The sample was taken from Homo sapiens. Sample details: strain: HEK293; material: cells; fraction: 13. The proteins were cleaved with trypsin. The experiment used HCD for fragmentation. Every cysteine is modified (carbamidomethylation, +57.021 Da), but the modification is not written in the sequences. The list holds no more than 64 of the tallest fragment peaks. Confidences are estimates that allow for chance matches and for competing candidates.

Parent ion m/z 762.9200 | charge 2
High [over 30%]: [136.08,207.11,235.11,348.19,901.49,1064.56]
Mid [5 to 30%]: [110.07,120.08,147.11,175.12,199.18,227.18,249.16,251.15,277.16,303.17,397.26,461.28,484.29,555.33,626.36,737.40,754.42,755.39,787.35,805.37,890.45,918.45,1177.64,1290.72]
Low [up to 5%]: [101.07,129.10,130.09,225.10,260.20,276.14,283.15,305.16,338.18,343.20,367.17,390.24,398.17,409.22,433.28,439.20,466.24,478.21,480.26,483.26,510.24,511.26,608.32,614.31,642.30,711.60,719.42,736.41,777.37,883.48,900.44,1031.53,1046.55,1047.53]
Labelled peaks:
- 235.11: b2
- 1064.56: y9
- 348.19: b3
- 901.49: y8
- 207.11: a2
- 136.08: imm(Y)
- 1177.64: y10
- 626.36: y6
- 484.29: y4
- 397.26: y3
- 754.42: y7
- 199.18: LI-CO internal
- 555.33: y5
- 120.08: imm(F)
- 277.16: YL internal
- 737.40: y7-NH3
- 461.28: b4
- 1290.72: y11
- 249.16: YL-CO internal
- 227.18: LI internal
- 110.07: imm(H)
- 251.15: HL internal
- 147.11: y1
- 433.28: a4
- 129.10: y1-H2O
- 390.24: YLI internal
- 260.20: y2
- 338.18: SHL internal
- 736.41: y7-H2O
- 225.10: SH internal
- 1046.55: y9-H2O
- 130.09: y1-NH3
- 101.07: imm(Q)
- 883.48: y8-H2O
- 367.17: AASH internal
- 409.22: ASHL internal
- 276.14: FQ internal
- 510.24: YFQA internal
- 1047.53: y9-NH3
- 439.20: YFQ internal
Sequence: AYLIYFQAASHLK
Chance of being right: 99%
Mods: none
Elemental formula: C74H109N17O18
Calculated monoisotopic mass: 1523.8136 Da
Precursor mass error: +7.7 ppm
Intensity explained: 86%
Protein: Receptor-type tyrosine-protein phosphatase U (PTPRU, Q92729)
Precursor neutral mass: 1523.825 Da
Residues the ladder does not order: A1-Y2